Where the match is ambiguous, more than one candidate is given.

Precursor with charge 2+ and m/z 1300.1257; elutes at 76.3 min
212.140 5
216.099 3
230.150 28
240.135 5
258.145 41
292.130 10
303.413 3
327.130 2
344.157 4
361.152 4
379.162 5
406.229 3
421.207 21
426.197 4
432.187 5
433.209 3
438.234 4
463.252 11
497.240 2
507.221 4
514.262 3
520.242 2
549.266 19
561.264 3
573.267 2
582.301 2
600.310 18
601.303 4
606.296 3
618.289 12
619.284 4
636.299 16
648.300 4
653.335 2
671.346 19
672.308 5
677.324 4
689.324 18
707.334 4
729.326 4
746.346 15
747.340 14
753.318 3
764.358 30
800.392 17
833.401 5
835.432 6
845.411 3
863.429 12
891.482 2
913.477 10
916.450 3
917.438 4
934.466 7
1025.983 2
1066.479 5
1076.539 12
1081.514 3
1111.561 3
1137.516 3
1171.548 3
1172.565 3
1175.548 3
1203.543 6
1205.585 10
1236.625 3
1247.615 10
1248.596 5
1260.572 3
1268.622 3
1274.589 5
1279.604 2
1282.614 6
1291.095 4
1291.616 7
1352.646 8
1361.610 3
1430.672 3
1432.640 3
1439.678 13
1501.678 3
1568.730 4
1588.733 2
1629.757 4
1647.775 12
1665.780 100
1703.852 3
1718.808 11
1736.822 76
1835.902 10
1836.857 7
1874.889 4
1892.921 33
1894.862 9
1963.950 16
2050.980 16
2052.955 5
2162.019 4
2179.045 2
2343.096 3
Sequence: (cam)-SLYQSAGVAPESFEYIEAHGTGTK
Est. probability: 75%
Measured neutral mass: 2598.237 Da
Marked peaks: y15 = 1665.780 | y16 = 1736.822 | b2 = 258.145 | y18 = 1892.921 | b7 = 764.358 | a2 = 230.150 | b3 = 421.207 | y7 = 671.346 | b4 = 549.266 | y6 = 600.310 | b6-18 = 689.324 | y8 = 800.392 | y20 = 2050.980 | y19 = 1963.950 | b5 = 636.299 | b7-18 = 746.346 | b7-17 = 747.340 | y13 = 1439.678 | y15-18 = 1647.775 | b8 = 863.429 | y10 = 1076.539 | b5-18 = 618.289 | y5 = 463.252 | y16-18 = 1718.808 | y11 = 1205.585 | internal YQ = 292.130 | y17 = 1835.902 | y9 = 913.477 | y12 = 1352.646 | precursor-17^2 = 1291.616 | b9 = 934.466 | a8 = 835.432 | y15^2 = 833.401 | b2-18 = 240.135 | internal YQS = 379.162 | b6 = 707.334 | internal YQS-18 = 361.152 | b5-17 = 619.284 | y14 = 1568.730 | y18-18 = 1874.889 | y21-17 = 2162.019 | precursor-18^2 = 1291.095 | b9-17 = 917.438 | internal QSAG = 344.157 | b9-18 = 916.450 | b8-18 = 845.411 | y22^2 = 1171.548 | internal QS = 216.099 | y21-17^2 = 1081.514 | y4 = 406.229 | y6-18 = 582.301 | y21 = 2179.045 | y7-18 = 653.335 | y20^2 = 1025.983

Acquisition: Taxonomy: Homo sapiens. Sample details: material: anti-Flag immunoprecipitate from whole-cell lysate; extract: Flag affinity pull-down, SDS-PAGE gel bands. Cleavage enzyme: trypsin. Acquired on Q Exactive HF with HCD.